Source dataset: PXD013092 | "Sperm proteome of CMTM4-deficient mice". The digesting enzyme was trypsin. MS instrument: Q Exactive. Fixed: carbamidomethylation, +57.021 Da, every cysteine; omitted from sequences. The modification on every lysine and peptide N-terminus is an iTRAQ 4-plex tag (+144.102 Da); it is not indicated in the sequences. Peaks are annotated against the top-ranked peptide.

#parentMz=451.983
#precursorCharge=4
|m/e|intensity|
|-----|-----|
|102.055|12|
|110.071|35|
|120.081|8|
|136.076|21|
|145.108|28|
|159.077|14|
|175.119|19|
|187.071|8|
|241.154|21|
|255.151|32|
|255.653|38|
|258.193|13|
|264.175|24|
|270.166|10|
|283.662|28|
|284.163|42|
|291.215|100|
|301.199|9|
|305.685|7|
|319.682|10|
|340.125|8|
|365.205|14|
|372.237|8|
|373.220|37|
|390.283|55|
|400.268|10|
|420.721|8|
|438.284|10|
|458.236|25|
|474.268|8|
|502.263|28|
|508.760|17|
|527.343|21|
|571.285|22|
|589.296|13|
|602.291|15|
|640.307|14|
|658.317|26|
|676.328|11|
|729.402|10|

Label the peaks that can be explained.
Imm-E (102.055), Imm-H (110.071), tag ion (145.108), int TG (159.077), int GE (187.071), b1 (258.193), y3++ (264.175), y1 (291.215), int SDH (340.125), y5++ (365.205), b2 (373.220), y2 (390.283), y6-H2O++ (420.721), y7++ (458.236), a3 (474.268), b3 (502.263), y8++ (508.760), y3 (527.343), b4-H2O (571.285), b4 (589.296), b5-H2O (658.317), b5 (676.328), y5 (729.402)

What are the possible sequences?
IDESSLTGESDHVK
Chance of being right: 99%
Other contenders: none in contention

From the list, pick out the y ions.
y1, y2, y3, y5, y7 and y8.